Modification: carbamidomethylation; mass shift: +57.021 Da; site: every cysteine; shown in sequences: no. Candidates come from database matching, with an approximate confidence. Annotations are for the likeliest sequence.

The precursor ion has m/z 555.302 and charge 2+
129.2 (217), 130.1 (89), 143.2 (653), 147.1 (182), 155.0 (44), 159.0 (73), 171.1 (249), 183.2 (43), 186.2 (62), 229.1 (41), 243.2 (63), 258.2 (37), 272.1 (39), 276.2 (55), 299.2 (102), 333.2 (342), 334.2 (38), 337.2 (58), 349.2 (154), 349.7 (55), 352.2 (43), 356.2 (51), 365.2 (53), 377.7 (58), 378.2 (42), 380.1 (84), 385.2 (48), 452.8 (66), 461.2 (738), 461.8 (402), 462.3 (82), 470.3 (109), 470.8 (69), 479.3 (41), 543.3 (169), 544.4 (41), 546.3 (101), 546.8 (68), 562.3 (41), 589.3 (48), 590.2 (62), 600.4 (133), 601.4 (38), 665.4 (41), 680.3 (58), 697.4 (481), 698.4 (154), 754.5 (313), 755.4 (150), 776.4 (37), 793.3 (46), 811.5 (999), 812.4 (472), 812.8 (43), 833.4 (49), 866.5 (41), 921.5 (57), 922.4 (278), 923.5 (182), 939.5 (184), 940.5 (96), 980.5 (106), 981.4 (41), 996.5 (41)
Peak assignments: 147.1 -> y1 +K, 276.2 -> y2 +E, 333.2 -> y3 +G, 543.3 -> y5 +PI, 600.4 -> y6 +G, 697.4 -> y7 +P, 349.2 -> y7^2+, 754.5 -> y8 +G, 377.7 -> y8^2+, 811.5 -> y9 +G, 939.5 -> y10 +Q, 470.3 -> y10^2+, 171.1 -> b2 +GI, 299.2 -> b3 +Q, 356.2 -> b4 +G, 129.2 -> y1-H2O, 258.2 -> y2-H2O, 680.3 -> y7-NH3, 921.5 -> y10-H2O, 922.4 -> y10-NH3, 461.2 -> y10-H2O^2+, 143.2 -> a2, 385.2 -> a5, 546.3 -> precursor-H2O^2+, 544.4 -> y5 13C, 601.4 -> y6 13C, 698.4 -> y7 13C, 755.4 -> y8 13C, 812.4 -> y9 13C, 923.5 -> y10-NH3 13C, 940.5 -> y10 13C
Candidates, best first:
#1 GIQGGPGPIGEK, 0.99
PTMs: none | Calculated monoisotopic mass: 1108.5877 Da | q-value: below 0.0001 | Measured neutral mass: 1108.589 Da | Residues the ladder does not order: G1-I2, P8-I9

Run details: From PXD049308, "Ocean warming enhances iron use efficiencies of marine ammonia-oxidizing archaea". Organism: Nitrosopumilus maritimus SCM1. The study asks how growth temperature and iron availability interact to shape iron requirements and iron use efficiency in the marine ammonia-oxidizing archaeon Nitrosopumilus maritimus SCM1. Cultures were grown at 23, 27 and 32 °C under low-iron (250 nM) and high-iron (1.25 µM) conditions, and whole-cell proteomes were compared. Sample details: strain: SCM1; material: whole cells; medium: trace metal clean medium with 1 mM ammonia. Digestion of the proteins employed trypsin. Run on Orbitrap Fusion. Expect fragment mass errors of up to 0.5 m/z.